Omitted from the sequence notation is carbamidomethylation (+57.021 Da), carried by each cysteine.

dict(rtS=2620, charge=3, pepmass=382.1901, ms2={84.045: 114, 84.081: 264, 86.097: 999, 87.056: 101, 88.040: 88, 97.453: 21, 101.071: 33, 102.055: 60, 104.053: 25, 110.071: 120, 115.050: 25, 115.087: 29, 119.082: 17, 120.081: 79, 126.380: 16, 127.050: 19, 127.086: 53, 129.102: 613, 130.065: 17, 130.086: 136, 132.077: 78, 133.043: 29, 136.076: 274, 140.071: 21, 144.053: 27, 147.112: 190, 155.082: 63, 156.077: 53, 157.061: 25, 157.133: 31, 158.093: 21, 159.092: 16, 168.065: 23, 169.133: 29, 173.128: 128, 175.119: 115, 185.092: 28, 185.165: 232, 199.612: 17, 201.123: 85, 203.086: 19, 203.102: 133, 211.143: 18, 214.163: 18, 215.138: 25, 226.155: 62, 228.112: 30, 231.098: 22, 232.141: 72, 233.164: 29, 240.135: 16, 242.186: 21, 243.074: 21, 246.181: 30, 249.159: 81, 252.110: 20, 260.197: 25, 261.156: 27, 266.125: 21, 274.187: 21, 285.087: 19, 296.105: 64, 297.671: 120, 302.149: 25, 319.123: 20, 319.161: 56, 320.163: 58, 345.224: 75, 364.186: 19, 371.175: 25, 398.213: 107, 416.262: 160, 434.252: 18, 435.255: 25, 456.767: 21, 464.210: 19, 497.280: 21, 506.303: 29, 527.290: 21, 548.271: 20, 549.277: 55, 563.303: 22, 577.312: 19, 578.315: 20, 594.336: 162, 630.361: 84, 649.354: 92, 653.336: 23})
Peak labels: 147.112: y1 +K, 261.156: y2 +N, 398.213: y3 +H, 199.612: y3^2+, 497.280: y4 +V, 594.336: y5 +P, 297.671: y5^2+, 129.102: y1-H2O, 130.086: y1-NH3, 577.312: y5-NH3, 87.056: a1, 84.081: imm K-NH3, 86.097: imm L/I, 110.071: imm H, 133.043: imm C(cam), 136.076: imm Y
ID: NCYLPVHNK, fairly high
Mass error: -0.9 ppm | Share of listed intensity explained: 50% | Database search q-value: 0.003 | Protein: E1 ubiquitin-activating enzyme (PBANKA_1440700, A0A509AV22) | Residues: 1062-1070 | Precursor neutral mass: 1143.548 Da | Order taken from the database: N1-L4

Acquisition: The proteins were cleaved with trypsin. Measured on Q Exactive Plus.